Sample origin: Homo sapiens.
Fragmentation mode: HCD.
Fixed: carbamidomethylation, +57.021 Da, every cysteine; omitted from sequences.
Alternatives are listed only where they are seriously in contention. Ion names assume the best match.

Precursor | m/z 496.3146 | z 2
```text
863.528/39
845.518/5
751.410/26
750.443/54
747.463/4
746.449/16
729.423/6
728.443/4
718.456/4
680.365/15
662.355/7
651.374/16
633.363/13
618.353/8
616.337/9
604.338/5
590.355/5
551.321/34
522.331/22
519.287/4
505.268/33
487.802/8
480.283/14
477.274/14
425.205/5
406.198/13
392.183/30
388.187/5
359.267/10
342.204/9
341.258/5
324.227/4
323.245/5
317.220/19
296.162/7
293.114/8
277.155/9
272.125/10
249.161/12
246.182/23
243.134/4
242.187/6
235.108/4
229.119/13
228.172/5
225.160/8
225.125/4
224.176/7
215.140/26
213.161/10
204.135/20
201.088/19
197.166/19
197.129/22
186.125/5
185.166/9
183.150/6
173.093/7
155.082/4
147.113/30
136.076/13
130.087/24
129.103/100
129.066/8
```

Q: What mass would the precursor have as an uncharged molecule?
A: A neutral mass of 990.615 Da follows from (m/z − 1.00728) × 2.

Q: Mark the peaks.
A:
- 147.113: y1 +K
- 246.182: y2 +V
- 359.267: y3 +I
- 522.331: y4 +Y
- 651.374: y5 +E
- 750.443: y6 +V
- 863.528: y7 +L
- 242.187: b2 +KL
- 341.258: b3 +V
- 633.363: b5 +EY
- 746.449: b6 +I
- 845.518: b7 +V
- 129.103: y1-H2O
- 130.087: y1-NH3
- 228.172: y2-H2O
- 224.176: b2-H2O
- 225.160: b2-NH3
- 323.245: b3-H2O
- 324.227: b3-NH3
- 616.337: b5-NH3
- 728.443: b6-H2O
- 729.423: b6-NH3
- 718.456: a6
- 487.802: precursor-NH3 2+
- 342.204: internal LVE
- 388.187: internal EYI-H2O
- 392.183: internal VEY
- 406.198: internal EYI
- 505.268: internal LVEY
- 136.076: Imm-Y

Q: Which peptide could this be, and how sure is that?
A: KLVEYIVK, 0.99